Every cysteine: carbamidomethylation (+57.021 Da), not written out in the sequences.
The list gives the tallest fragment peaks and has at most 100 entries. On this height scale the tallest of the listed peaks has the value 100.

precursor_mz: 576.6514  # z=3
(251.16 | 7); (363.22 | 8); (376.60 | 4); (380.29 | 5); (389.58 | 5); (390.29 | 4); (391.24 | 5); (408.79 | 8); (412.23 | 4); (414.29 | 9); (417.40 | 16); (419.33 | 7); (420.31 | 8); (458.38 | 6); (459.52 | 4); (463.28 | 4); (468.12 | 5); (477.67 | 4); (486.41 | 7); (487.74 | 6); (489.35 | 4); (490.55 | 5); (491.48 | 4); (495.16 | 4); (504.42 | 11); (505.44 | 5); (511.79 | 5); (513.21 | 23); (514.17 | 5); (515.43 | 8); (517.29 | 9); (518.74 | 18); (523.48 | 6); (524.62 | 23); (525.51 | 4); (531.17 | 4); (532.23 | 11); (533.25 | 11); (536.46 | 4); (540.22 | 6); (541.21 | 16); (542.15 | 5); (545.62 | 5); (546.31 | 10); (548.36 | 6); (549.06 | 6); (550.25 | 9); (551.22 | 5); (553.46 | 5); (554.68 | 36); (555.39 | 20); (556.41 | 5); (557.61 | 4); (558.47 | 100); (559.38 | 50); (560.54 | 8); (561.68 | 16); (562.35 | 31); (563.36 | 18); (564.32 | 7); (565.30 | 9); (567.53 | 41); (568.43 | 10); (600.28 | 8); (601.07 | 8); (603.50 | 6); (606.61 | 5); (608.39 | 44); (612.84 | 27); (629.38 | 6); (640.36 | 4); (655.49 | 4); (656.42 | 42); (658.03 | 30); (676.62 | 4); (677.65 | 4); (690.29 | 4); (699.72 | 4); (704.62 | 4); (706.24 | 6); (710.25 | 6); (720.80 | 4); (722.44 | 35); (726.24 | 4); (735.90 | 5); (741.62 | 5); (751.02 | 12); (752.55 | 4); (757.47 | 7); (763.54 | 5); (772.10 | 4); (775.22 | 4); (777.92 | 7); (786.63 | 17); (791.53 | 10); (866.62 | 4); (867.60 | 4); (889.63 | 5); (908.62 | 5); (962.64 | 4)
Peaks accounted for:
y8++ 408.79
b3 414.29
y4 417.40
y5 504.42
y5 M+1 505.44
b4 513.21
b4 M+1 514.17
b10-H2O++ 554.68
y6 603.50
y12++ 608.39
b11++ 612.84
b12++ 656.42
y13++ 658.03
y14++ 722.44
y15++ 786.63
b15++ 791.53
Top candidate: [Carbamyl]-IQEVVSNVGRVSGNVK
Certainty: highly likely
Monoisotopic mass: 1726.9326 Da | From protein: ATP synthase gamma chain (atpG, P37810) | Neutral mass: 1726.932 Da

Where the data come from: The sample was sourced from Bacillus subtilis subsp. subtilis str. 168. Peptides were generated by digestion with trypsin. The peptide ions were fragmented by CID. Fragment masses are of low resolution, good to about 0.5 m/z.